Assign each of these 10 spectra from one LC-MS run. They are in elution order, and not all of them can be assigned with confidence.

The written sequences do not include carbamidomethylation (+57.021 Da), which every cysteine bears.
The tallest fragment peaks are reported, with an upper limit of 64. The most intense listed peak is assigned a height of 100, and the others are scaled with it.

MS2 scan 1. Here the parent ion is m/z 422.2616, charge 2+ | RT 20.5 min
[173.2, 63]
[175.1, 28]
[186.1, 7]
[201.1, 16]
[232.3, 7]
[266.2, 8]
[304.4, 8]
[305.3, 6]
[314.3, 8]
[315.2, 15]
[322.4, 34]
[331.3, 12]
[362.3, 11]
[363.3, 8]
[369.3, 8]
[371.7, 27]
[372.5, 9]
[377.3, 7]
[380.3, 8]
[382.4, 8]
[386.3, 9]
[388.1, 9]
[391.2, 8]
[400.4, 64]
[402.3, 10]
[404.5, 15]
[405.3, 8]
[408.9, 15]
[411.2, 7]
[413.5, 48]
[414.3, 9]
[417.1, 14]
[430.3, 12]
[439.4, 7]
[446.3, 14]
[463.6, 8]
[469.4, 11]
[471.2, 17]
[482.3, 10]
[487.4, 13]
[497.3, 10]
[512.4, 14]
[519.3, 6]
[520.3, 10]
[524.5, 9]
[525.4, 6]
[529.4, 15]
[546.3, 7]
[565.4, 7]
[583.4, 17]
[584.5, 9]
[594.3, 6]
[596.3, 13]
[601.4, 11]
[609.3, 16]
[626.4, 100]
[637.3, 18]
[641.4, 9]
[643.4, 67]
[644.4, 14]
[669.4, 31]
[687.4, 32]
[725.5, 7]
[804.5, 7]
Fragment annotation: 173.2 is a_2, 175.1 is y_1, 201.1 is b_2, 314.3 is y_2-NH3, 315.2 is b_3, 322.4 is y_5²⁺, 331.3 is y_2, 371.7 is y_6²⁺, 413.5 is prec-H2O²⁺, 430.3 is y_3, 529.4 is y_4, 626.4 is y_5-NH3, 641.4 is a_6, 643.4 is y_5, 644.4 is y_5 13C, 669.4 is b_6, 725.5 is y_6-NH3
Likeliest peptide: TVNVVRR, probability 90%
Monoisotopic mass: 842.5086 Da
Observed mass: 842.509 Da

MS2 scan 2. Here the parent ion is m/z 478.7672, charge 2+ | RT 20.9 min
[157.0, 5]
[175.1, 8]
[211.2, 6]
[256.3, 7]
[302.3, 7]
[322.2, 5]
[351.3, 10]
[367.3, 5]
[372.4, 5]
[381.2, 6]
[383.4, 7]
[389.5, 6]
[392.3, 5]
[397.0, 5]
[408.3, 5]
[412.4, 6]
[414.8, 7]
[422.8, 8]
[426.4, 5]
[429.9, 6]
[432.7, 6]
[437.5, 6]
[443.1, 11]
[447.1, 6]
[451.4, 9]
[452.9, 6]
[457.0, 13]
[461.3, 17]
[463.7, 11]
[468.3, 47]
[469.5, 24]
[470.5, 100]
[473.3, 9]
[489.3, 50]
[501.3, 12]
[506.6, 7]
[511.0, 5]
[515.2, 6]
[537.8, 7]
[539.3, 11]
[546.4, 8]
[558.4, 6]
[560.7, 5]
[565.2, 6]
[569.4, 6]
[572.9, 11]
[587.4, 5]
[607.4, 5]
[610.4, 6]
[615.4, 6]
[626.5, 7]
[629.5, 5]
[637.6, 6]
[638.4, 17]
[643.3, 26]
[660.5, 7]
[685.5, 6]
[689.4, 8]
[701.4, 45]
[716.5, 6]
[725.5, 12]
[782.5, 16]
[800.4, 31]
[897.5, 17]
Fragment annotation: no assignments
Likeliest peptide: no confident match
Observed mass: 955.520 Da

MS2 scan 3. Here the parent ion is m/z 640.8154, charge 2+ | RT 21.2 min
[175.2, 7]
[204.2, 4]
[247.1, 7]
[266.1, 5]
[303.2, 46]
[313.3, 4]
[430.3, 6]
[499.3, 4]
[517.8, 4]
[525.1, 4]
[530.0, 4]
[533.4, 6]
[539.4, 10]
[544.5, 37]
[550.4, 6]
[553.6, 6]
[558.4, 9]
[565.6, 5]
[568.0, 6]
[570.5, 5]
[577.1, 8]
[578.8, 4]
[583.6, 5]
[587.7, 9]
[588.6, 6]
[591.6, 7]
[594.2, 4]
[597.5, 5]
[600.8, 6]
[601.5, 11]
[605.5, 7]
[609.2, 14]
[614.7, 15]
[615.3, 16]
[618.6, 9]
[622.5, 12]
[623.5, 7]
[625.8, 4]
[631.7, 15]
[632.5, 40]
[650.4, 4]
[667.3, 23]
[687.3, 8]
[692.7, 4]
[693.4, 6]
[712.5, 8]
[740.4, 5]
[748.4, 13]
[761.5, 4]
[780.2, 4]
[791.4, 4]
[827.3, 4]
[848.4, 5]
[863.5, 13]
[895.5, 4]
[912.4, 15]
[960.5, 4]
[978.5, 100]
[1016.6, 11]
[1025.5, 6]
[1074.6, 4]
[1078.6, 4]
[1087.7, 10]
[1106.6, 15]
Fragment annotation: no assignments
Likeliest peptide: unknown
Observed mass: 1279.616 Da

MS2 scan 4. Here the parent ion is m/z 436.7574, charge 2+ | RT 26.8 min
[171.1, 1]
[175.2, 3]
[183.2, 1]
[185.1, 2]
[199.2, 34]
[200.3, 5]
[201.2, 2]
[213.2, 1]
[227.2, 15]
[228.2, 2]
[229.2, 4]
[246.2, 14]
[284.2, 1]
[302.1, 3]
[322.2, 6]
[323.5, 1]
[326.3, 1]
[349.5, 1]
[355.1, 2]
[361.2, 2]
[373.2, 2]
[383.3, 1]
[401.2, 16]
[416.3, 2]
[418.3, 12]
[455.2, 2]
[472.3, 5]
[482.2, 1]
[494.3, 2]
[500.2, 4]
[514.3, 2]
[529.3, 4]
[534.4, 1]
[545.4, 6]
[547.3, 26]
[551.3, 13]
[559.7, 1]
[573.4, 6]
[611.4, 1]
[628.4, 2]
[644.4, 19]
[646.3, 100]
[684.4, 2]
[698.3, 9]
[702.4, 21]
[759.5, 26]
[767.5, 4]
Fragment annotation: 199.2 is a_2, 227.2 is b_2, 229.2 is y_2-NH3, 246.2 is y_2, 361.2 is y_3, 401.2 is y_4-NH3, 418.3 is y_4, 529.3 is y_5-H2O, 547.3 is y_5, 628.4 is y_6-H2O, 646.3 is y_6, 698.3 is a_7, 759.5 is y_7
Likeliest peptide: LLVEGDVK, probability 95%
Monoisotopic mass: 871.5015 Da
Observed mass: 871.500 Da

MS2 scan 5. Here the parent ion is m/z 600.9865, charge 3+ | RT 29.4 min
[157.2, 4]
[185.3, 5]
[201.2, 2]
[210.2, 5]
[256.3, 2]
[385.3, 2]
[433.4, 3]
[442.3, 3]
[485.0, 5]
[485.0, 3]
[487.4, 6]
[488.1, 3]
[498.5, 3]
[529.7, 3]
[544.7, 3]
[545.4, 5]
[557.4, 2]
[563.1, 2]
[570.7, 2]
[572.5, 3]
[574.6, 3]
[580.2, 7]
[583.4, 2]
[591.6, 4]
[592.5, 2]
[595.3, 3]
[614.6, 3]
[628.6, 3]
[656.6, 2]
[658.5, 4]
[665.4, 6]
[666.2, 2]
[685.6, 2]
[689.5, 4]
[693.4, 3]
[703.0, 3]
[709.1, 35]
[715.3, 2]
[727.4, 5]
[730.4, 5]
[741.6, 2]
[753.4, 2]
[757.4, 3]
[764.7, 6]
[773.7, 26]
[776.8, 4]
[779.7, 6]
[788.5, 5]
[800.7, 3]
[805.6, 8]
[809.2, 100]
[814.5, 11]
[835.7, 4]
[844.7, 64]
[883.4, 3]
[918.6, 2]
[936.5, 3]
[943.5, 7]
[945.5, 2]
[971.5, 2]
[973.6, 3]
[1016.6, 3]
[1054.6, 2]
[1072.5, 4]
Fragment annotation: 185.3 is b_2, 385.3 is b_4, 487.4 is y_8²⁺, 665.4 is y_11²⁺, 709.1 is y_12²⁺, 773.7 is y_13²⁺, 809.2 is y_14²⁺, 844.7 is y_15²⁺, 973.6 is y_8
Likeliest peptide: IAAESQLDIERESLAR, probability 90%
Monoisotopic mass: 1799.9377 Da
Observed mass: 1799.938 Da

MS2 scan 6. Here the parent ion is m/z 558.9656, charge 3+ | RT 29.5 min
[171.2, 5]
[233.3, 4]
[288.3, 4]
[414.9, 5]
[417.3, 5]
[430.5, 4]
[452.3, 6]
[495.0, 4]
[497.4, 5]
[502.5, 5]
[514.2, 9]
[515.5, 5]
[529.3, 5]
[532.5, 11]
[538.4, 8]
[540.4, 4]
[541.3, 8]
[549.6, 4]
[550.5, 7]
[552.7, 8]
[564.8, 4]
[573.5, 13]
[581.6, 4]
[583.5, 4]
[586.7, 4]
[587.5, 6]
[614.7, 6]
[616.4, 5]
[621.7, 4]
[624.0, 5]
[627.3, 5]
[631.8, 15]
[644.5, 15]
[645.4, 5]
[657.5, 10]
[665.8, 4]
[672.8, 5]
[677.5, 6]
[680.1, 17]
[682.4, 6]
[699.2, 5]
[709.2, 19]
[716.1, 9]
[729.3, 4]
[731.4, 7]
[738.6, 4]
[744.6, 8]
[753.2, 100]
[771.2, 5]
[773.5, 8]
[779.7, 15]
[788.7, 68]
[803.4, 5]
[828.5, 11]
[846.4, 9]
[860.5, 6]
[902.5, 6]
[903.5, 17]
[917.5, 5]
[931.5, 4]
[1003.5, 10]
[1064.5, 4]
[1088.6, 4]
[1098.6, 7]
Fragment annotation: 171.2 is b_2, 288.3 is y_2, 417.3 is y_3, 514.2 is y_4-H2O, 532.5 is y_4, 657.5 is b_6-NH3, 753.2 is y_12²⁺, 773.5 is y_6 or b_7, 779.7 is y_13-H2O²⁺, 788.7 is y_13²⁺, 1098.6 is y_9
Likeliest peptide: VASYRPVEQLDEIR, probability 98%
Monoisotopic mass: 1673.8737 Da
Observed mass: 1673.875 Da

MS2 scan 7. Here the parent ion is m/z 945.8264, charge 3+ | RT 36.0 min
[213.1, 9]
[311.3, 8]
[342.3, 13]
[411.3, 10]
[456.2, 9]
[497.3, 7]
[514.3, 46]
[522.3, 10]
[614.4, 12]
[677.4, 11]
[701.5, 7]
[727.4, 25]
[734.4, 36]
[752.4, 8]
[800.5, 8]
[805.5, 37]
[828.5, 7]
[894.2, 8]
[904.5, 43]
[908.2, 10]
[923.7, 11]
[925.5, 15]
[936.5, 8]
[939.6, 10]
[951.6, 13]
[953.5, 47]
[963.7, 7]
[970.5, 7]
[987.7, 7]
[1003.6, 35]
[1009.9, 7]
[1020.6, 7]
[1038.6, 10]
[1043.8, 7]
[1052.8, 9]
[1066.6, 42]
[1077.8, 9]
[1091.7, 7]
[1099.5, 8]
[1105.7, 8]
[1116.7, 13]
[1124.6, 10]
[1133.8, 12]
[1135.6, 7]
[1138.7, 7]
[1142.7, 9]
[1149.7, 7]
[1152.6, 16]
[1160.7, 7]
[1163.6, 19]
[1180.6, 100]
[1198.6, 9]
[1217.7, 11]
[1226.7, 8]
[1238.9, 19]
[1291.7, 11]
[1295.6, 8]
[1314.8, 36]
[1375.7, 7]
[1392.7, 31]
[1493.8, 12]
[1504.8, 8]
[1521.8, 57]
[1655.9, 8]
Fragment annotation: 213.1 is b_2-NH3, 497.3 is y_5-NH3, 514.3 is y_5, 614.4 is b_5, 677.4 is y_6, 727.4 is b_6, 734.4 is y_7, 752.4 is b_13-H2O²⁺, 805.5 is y_8, 828.5 is y_16²⁺, 904.5 is y_9, 908.2 is b_16-H2O²⁺ or y_25³⁺, 925.5 is a_8, 936.5 is b_8-NH3, 953.5 is b_8, 1003.6 is y_10, 1038.6 is a_9, 1066.6 is b_9, 1116.7 is y_11, 1152.6 is a_10 or b_21-H2O²⁺, 1163.6 is b_10-NH3, 1180.6 is b_10, 1217.7 is y_12, 1314.8 is y_13, 1375.7 is b_12-NH3, 1392.7 is b_12, 1493.8 is a_13, 1521.8 is b_13, 1655.9 is y_16
Likeliest peptide: NDLRDLPEINPDEPTIVVAGYPNVGK, probability 99%
Monoisotopic mass: 2834.4450 Da
Observed mass: 2834.457 Da

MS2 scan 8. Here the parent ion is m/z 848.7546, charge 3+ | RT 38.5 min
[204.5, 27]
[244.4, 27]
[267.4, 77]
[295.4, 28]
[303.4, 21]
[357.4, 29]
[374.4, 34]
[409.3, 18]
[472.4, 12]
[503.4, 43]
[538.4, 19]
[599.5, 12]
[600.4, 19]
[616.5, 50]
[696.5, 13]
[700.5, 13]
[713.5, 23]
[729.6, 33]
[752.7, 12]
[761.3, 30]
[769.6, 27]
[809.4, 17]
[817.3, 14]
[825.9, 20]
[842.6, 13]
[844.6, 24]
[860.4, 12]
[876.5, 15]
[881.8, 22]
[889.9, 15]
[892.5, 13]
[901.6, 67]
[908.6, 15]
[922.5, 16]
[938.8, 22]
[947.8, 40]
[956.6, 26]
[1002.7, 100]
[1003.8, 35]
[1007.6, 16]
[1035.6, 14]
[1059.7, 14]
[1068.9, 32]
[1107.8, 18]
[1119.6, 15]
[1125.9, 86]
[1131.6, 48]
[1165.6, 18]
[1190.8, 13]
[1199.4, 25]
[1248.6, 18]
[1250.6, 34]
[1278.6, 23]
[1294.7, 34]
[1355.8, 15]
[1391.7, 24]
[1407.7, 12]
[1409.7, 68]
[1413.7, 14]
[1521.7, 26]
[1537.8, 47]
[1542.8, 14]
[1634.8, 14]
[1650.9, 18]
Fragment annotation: no assignments
Likeliest peptide: unidentified
Observed mass: 2543.242 Da

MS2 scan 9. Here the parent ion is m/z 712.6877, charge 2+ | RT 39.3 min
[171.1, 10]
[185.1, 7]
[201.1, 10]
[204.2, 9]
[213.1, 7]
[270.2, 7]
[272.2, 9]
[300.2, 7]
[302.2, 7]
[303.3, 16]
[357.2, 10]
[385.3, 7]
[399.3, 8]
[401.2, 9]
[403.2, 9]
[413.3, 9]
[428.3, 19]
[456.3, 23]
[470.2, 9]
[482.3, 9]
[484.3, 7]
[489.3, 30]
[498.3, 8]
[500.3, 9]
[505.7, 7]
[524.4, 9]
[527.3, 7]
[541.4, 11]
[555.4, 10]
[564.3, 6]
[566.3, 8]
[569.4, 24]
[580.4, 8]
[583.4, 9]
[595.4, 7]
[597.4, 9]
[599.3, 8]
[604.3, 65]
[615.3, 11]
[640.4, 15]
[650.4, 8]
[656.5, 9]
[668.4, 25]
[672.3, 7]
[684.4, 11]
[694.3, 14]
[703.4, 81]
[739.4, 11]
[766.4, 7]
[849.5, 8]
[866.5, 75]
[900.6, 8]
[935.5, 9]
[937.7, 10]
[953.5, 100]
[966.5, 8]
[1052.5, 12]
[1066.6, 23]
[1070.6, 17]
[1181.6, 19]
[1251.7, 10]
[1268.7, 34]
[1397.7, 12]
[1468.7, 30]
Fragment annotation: no assignments
Likeliest peptide: not identified
Observed mass: 1423.361 Da

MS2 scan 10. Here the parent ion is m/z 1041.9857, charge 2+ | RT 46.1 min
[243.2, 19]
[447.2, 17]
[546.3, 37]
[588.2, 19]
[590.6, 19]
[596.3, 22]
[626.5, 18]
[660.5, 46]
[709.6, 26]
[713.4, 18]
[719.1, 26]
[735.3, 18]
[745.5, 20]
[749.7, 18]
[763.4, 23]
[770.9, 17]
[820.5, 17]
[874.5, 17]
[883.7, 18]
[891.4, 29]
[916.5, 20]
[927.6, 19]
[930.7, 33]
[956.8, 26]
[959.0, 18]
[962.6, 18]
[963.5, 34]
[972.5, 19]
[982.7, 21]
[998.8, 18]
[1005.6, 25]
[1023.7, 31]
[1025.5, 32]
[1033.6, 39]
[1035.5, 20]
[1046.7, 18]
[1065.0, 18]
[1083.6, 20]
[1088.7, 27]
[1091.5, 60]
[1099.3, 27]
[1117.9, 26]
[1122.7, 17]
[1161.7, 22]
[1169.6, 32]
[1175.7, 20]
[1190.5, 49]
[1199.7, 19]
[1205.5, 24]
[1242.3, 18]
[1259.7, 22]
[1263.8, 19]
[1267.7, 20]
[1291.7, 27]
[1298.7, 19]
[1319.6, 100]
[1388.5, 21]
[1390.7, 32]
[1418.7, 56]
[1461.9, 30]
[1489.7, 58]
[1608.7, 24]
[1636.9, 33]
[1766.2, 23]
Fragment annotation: 447.2 is y_4, 546.3 is b_10²⁺, 660.5 is b_12²⁺, 735.3 is a_7, 745.5 is b_7-H2O or b_14²⁺, 763.4 is b_7, 874.5 is b_8-NH3 or b_16-H2O²⁺, 891.4 is b_8, 962.6 is b_9, 1091.5 is b_10, 1190.5 is b_11, 1291.7 is a_12, 1319.6 is b_12, 1418.7 is b_13, 1489.7 is b_14, 1636.9 is b_15
Likeliest peptide: GAADREYQAEVEVAFELEG, probability 90%
Monoisotopic mass: 2081.9542 Da
Observed mass: 2081.957 Da

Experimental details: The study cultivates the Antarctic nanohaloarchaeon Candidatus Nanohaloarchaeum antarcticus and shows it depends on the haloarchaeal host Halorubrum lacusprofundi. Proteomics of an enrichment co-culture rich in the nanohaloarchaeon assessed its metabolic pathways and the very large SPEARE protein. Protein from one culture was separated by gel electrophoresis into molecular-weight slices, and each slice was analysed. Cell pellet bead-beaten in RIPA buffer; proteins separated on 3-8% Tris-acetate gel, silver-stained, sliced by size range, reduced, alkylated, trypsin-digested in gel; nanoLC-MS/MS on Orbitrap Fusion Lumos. Sample conditions: run type: fraction series; organism: Candidatus Nanohaloarchaeum antarcticus with Halorubrum lacusprofundi (enrichment co-culture); material: cells (whole cell protein extract); extract: SDS-PAGE gel slice, in-gel trypsin digest; fraction: gel slice below 52 kDa. Cleaved with trypsin. Recorded on Orbitrap Fusion Lumos. Fragment tolerance: 0.5 m/z.